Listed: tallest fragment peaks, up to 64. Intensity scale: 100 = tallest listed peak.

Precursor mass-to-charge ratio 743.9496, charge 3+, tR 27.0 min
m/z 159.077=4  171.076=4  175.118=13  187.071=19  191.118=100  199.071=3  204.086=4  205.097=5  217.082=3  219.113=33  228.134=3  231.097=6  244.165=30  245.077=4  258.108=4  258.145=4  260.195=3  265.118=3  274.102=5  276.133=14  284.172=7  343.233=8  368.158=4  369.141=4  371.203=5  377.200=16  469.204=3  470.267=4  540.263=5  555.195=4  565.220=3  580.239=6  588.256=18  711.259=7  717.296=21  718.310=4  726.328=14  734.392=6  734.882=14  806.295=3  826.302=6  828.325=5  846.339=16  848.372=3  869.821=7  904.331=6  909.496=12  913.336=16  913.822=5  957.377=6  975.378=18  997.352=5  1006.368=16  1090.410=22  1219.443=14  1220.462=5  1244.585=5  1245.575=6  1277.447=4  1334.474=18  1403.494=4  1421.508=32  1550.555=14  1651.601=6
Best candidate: AFGESSTESDEDEEEGC(cam)SHK
Confidence in the match: 99%
Lower-ranked matches: none in contention
Elemental formula: C87H128N24O43S
Theoretical neutral mass: 2228.8288 Da
Error: -0.8 ppm
Share of listed intensity explained: 68%
From protein: E3 ubiquitin-protein ligase PPP1R11 (Ppp1r11, Q8K1L5)
Residues: 74-93
Order not fixed by the main ion series: A1-F2, G16-C17, H19-K20
Marked peaks: GE-28 internal 159.077, GE internal 187.071, a2 191.118, ES-18 internal 199.071, FG internal 205.097, ES internal 217.082, b2 219.113, TE internal 231.097, DE internal 245.077, GES internal 274.102, b3 276.133, y2 284.172, y3 371.203, y5 588.256, y12^2 711.259, y6 717.296, y14^2 826.302, y7-18 828.325, y7 846.339, y15^2 869.821, y16-18^2 904.331, y16^2 913.336, y8-18 957.377, y8 975.378, y18^2 1006.368, y9 1090.410, y10 1219.443, y11 1334.474, y12-18 1403.494, y12 1421.508, y13 1550.555, y14 1651.601

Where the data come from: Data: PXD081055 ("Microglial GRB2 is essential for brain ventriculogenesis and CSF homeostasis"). organism=Mus musculus. The sample was digested using trypsin. Precursors were fragmented using HCD; instrument: Q Exactive Plus.